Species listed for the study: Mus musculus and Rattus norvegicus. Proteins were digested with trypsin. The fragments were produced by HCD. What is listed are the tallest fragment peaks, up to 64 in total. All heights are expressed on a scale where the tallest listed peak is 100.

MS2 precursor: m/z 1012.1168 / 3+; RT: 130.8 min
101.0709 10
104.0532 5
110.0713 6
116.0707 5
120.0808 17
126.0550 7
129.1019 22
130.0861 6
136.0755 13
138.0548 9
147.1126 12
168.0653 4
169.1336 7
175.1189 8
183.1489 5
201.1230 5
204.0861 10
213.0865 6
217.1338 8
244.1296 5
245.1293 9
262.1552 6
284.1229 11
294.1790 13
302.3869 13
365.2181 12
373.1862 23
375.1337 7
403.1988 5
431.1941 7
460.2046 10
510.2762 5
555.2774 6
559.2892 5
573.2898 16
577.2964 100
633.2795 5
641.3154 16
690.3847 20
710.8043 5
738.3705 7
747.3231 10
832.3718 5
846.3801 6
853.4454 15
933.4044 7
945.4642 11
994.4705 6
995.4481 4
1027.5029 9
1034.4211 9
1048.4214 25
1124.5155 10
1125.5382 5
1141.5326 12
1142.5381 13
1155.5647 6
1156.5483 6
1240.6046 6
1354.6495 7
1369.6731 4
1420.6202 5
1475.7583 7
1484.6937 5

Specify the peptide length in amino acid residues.
Its length is 25 residues.

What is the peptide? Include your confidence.
TDDKIC(pam)DADPFQMENVQC(cam)YLPDAFK
Confidence: 90%

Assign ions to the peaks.
147.1126 [y1] | 294.1790 [y2] | 365.2181 [y3] | 577.2964 [y5] | 690.3847 [y6] | 853.4454 [y7] | 1141.5326 [y9] | 1240.6046 [y10] | 1354.6495 [y11] | 460.2046 [b4] | 573.2898 [b5] | 747.3231 [b6] | 933.4044 [b8] | 1048.4214 [b9] | 1420.6202 [b12] | 710.8043 [b12^2] | 129.1019 [y1-18] | 130.0861 [y1-17] | 559.2892 [y5-18] | 995.4481 [y8-18] | 1124.5155 [y9-17] | 555.2774 [b5-18] | 213.0865 [int DP] | 217.1338 [int PF-28] | 244.1296 [int DK] | 245.1293 [int PF] | 284.1229 [int ADP] | 373.1862 [int PFQ] | 375.1337 [int MEN] | 431.1941 [int ADPF] | 633.2795 [int PFQME] | 101.0709 [Q immonium] | 104.0532 [M immonium] | 120.0808 [F immonium] | 136.0755 [Y immonium] | 1142.5381 [y9 13C]

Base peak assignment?
That's y5 at m/z 577.2964, in other words the last 5 residues (PDAFK), charge 1+.

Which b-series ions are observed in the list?
b4, b5, b6, b8, b9 and b12.

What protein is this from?
Adhesion G protein-coupled receptor L1 (Adgrl1, Q80TR1, Mus musculus), residues 66 to 90; it is shared, with other genes numbering 1.